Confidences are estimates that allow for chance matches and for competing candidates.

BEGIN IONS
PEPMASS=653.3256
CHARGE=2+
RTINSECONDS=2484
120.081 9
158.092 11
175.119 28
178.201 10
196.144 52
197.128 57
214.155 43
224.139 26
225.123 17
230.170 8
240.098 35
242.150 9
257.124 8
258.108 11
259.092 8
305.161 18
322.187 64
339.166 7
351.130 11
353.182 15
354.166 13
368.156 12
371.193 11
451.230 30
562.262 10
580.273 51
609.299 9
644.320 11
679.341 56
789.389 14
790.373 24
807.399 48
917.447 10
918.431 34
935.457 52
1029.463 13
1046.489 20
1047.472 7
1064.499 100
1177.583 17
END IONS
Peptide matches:
1. QLEQQVEEFR (0.99)
Mods: none
Calculated mass: 1304.6361 Da
Precursor mass error: +0.4 ppm
Cleavages seen: 9 of 9
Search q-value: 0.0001
Protein match: Apolipoprotein A-IV (Apoa4, P06728)
Precursor neutral mass: 1304.637 Da
Residues the ladder does not order: none
Assigned peaks: immonium F at 120.081, y1-17 at 158.092, y1 at 175.119, a2 at 214.155, b2-18 at 224.139, b2-17 at 225.123, int. EQ-18 at 240.098, b2 at 242.150, int. QQ at 257.124, int. EQ at 258.108, int. EE at 259.092, y2-17 at 305.161, y2 at 322.187, b3-18 at 353.182, b3-17 at 354.166, b3 at 371.193, y3 at 451.230, y4-18 at 562.262, y4 at 580.273, b5-18 at 609.299, parent-18^2+ at 644.320, y5 at 679.341, y6-18 at 789.389, y6-17 at 790.373, y6 at 807.399, y7-18 at 917.447, y7-17 at 918.431, y7 at 935.457, y8-18 at 1046.489, y8-17 at 1047.472, y8 at 1064.499, y9 at 1177.583

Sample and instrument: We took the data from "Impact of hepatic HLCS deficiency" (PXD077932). The origin of the sample is Mus musculus. Sample conditions: run type: fraction series; material: liver; genotype: Hlcs floxed; time: 24 h fasted; tmt mix: eGFP-injected control and iCre-injected Hlcs liver knockout; fraction: 11. The proteins underwent trypsin digestion. Instrument = Orbitrap Fusion Lumos; fragmentation = HCD.